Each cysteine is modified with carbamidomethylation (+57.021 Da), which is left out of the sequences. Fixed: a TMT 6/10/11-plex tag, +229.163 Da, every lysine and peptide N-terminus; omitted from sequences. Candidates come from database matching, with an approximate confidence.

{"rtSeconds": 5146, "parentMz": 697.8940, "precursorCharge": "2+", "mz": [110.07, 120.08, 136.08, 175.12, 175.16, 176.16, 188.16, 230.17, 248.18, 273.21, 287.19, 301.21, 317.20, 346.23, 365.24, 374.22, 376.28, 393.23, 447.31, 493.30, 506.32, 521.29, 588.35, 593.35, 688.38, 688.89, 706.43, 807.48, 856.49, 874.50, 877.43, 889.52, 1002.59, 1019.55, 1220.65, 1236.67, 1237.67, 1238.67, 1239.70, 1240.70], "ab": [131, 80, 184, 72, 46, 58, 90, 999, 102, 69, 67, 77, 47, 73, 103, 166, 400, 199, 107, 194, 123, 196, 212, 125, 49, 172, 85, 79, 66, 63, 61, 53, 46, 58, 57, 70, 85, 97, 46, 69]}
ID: GSFP[Oxidation]WQAK - 40%; or GSFPW[Oxidation]QAK - 30%; or another sequence or form - 30%
Localization is not certain.
Peak assignments for the first candidate:
120.08  imm F
230.17  intact tag
287.19  b1
346.23  a2
374.22  b2
376.28  y1
447.31  y2
493.30  a3
521.29  b3
688.89  prec-H2O++
874.50  y5

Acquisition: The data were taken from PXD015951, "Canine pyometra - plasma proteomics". Taxon: Canis lupus familiaris. Sample details: material: blood plasma. Proteolysis was carried out with trypsin. The spectra were recorded on Q Exactive Plus.